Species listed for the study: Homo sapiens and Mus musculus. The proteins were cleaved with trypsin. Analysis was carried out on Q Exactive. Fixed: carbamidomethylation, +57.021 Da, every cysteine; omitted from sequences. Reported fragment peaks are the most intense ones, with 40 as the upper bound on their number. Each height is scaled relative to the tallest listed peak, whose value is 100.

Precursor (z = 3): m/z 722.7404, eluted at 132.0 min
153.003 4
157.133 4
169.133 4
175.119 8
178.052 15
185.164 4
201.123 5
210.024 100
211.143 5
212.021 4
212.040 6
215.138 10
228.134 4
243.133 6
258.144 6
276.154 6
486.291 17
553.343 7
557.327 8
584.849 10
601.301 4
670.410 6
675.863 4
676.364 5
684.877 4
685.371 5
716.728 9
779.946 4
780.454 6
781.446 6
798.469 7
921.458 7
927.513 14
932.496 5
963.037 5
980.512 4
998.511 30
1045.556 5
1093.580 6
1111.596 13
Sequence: ELIERLEDLKEQLAPLEK - confident, 99%
Modifications: none
Elemental formula: C96H164N24O32
Calculated mass: 2165.1943 Da
Explained intensity: 47%
Protein match: Calcium uniporter protein, mitochondrial (MCU, Q8NE86)
Residues the ladder does not order: E1-L2, I3-D8, P15-L16, E17-K18
Fragment assignments:
mz,ion
276.154,y(2) +EK
486.291,y(4) +PL
557.327,y(5) +A
670.410,y(6) +L
798.469,y(7) +Q
927.513,y(8) +E
584.849,y(10)++ +LK
243.133,b(2) +EL
998.511,b(8)
1111.596,b(9) +L
684.877,b(11)++ +KE
258.144,y(2)-H2O
780.454,y(7)-H2O
781.446,y(7)-NH3
1093.580,b(9)-H2O
675.863,b(11)-H2O++
215.138,a(2)
716.728,prec-H2O+++
211.143,int PL
676.364,b(11)-H2O++ 13C